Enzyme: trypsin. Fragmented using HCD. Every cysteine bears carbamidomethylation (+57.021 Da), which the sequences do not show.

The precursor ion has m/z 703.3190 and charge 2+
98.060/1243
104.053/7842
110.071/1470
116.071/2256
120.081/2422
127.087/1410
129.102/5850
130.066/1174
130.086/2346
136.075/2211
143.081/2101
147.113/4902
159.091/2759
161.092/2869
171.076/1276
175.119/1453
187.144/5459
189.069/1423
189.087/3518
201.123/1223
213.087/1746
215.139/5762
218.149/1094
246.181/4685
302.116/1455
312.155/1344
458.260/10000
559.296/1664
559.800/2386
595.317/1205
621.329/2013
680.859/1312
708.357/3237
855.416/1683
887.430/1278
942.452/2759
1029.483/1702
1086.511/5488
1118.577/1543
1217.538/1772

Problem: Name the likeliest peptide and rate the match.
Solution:
- STMGSSFSYPDVK, probability 99%

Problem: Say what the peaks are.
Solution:
y_4 458.260
imm(M) 104.053
y_1-H2O 129.102
y_10 1086.511
y_1 147.113
y_2 246.181
b_2 189.087
y_6 708.357
a_2 161.092
y_8 942.452
imm(F) 120.081
y_1-NH3 130.086
imm(Y) 136.075
y_5 621.329
y_11 1217.538
internal PD 213.087
y_9 1029.483
y_7 855.416
b_3-H2O 302.116
internal MG 189.069
internal PDV 312.155
b_2-H2O 171.076